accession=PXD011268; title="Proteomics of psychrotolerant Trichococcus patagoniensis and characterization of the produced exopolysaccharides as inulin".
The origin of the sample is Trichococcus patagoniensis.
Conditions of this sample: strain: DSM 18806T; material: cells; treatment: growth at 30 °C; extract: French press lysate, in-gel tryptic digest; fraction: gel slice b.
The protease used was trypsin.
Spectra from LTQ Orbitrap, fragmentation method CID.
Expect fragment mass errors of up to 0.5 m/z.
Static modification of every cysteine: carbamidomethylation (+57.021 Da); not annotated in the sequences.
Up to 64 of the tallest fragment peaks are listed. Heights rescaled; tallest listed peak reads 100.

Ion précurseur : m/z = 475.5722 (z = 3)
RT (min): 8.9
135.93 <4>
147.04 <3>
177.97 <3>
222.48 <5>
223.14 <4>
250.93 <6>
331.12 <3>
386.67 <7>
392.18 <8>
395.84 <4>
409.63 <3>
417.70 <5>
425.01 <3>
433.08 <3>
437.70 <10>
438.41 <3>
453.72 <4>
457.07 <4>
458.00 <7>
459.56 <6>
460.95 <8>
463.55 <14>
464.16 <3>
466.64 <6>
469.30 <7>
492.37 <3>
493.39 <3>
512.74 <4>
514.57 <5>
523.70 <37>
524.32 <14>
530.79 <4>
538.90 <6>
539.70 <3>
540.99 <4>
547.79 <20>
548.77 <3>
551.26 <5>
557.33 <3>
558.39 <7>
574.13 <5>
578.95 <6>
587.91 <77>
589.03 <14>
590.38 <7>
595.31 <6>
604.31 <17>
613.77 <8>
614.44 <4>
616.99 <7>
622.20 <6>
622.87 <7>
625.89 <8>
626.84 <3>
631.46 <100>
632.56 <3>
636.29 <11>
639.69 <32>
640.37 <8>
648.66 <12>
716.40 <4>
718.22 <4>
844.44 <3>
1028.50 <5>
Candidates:
  YSKGDREEELAK | 99%
Modifications: none; Molecular formula: C60H97N17O23; Precursor mass error: +0.3 ppm; Intensity explained: 52%; From protein: Putative Zn finger protein (C8U37_10674, A0A2T5IM91); Protein positions: 142-153; Protein's organism: Trichococcus patagoniensis; Measured neutral mass: 1423.695 Da
Peak labels:
135.93 <4> <?>
147.04 <3> <y1>
177.97 <3> <?>
222.48 <5> <?>
223.14 <4> <a2>
250.93 <6> <?>
331.12 <3> <y3>
386.67 <7> <?>
392.18 <8> <y10^3>
395.84 <4> <?>
409.63 <3> <?>
417.70 <5> <?>
425.01 <3> <?>
433.08 <3> <?>
437.70 <10> <y7^2>
438.41 <3> <?>
453.72 <4> <?>
457.07 <4> <?>
458.00 <7> <?>
459.56 <6> <?>
460.95 <8> <?>
463.55 <14> <?>
464.16 <3> <?>
466.64 <6> <?>
469.30 <7> <?>
492.37 <3> <?>
493.39 <3> <?>
512.74 <4> <?>
514.57 <5> <?>
523.70 <37> <y9^2>
524.32 <14> <?>
530.79 <4> <?>
538.90 <6> <?>
539.70 <3> <?>
540.99 <4> <?>
547.79 <20> <b9^2>
548.77 <3> <?>
551.26 <5> <b5>
557.33 <3> <?>
558.39 <7> <?>
574.13 <5> <?>
578.95 <6> <?>
587.91 <77> <y10^2>
589.03 <14> <?>
590.38 <7> <?>
595.31 <6> <?>
604.31 <17> <b10^2>
613.77 <8> <?>
614.44 <4> <?>
616.99 <7> <?>
622.20 <6> <?>
622.87 <7> <?>
625.89 <8> <?>
626.84 <3> <?>
631.46 <100> <y11^2>
632.56 <3> <?>
636.29 <11> <?>
639.69 <32> <b11^2>
640.37 <8> <?>
648.66 <12> <?>
716.40 <4> <?>
718.22 <4> <y6>
844.44 <3> <?>
1028.50 <5> <?>